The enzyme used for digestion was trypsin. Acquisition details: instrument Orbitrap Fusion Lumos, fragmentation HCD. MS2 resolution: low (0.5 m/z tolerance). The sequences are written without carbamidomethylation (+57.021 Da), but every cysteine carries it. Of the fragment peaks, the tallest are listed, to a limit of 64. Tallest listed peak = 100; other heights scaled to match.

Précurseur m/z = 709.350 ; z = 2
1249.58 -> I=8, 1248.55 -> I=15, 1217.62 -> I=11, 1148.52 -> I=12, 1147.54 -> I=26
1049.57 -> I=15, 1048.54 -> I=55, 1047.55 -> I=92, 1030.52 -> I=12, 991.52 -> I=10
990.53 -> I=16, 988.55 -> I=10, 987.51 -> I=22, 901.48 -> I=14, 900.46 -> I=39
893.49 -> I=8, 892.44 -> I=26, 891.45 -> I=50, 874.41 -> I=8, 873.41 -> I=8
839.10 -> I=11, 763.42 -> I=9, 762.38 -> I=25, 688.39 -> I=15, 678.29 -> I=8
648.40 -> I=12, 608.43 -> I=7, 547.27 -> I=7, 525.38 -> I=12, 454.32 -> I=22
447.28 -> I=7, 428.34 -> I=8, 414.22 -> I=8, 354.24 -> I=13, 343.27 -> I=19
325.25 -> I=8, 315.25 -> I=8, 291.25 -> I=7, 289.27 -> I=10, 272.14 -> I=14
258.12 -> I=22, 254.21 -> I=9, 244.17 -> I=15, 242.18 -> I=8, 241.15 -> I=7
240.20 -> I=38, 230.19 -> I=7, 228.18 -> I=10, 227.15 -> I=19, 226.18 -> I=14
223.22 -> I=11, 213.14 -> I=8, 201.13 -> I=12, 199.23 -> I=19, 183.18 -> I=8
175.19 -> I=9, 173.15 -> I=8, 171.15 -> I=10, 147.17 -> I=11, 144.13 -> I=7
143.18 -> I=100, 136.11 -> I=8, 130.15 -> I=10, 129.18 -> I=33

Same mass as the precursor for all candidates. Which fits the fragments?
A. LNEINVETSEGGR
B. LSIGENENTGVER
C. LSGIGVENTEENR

Select C (LSGIGVENTEENR). Per candidate, the matched b and y ions number 3 for A, 4 for B and 12 for C.

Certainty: firm
Annotated peaks: 173.15 [a2+], 175.19 [y1+], 183.18 [b2-H2O+], 201.13 [b2+], 230.19 [a3+], 240.20 [b3-H2O+], 258.12 [b3+], 272.14 [y2-NH3+], 289.27 [y2+], 343.27 [a4+], 354.24 [b4-NH3+], 428.34 [b5+], 547.27 [y4+], 648.40 [y5+], 762.38 [y6+], 763.42 [y6+ M+1], 873.41 [y7-H2O+], 891.45 [y7+], 892.44 [y7+ M+1], 990.53 [y8+], 991.52 [y8+ M+1], 1030.52 [y9-NH3+], 1047.55 [y9+], 1048.54 [y9+ M+1], 1217.62 [y11+]